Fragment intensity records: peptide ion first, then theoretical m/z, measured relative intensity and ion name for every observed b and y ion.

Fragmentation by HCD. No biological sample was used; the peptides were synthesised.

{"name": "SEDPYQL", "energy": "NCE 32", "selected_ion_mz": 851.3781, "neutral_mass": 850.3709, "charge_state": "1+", "moz": [217.082, 260.160, 332.109, 423.224, 429.162, 520.277, 592.225, 635.304, 720.284], "i": [21, 76, 81, 25, 72, 100, 44, 16, 41], "ion": ["b2", "y2", "b3", "y3", "b4", "y4", "b5", "y5", "b6"]}

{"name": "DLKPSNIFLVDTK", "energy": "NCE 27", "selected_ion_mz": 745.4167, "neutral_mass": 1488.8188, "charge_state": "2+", "moz": [147.113, 229.118, 248.160, 357.213, 363.187, 454.266, 462.256, 567.314, 575.340, 631.361, 655.341, 672.364, 687.903, 722.408, 768.425, 835.492, 915.493, 949.535, 1028.578, 1036.567, 1127.646, 1133.620, 1242.673, 1261.715], "i": [3, 4, 26, 6, 11, 2, 5, 8, 4, 38, 2, 5, 15, 7, 3, 2, 2, 2, 2, 3, 3, 100, 8, 2], "ion": ["y1", "b2", "y2", "b3", "y3", "b4", "y4", "y10++", "y5", "y11++", "b6", "b12++", "y12++", "y6", "b7", "y7", "b8", "y8", "b9", "y9", "b10", "y10", "b11", "y11"]}

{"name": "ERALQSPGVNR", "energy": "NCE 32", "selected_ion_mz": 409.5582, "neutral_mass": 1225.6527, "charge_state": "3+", "moz": [175.119, 271.656, 286.151, 289.162, 299.669, 315.172, 357.188, 388.230, 420.222, 435.743, 445.252, 470.272, 542.305, 598.331, 629.337, 685.363, 870.479], "i": [44, 45, 6, 8, 2, 3, 21, 13, 3, 3, 90, 45, 100, 37, 26, 15, 3], "ion": ["y1", "y5++", "b2", "y2", "b5++", "y6++", "b3", "y3", "b8++", "y8++", "y4", "b4", "y5", "b5", "y6", "b6", "y8"]}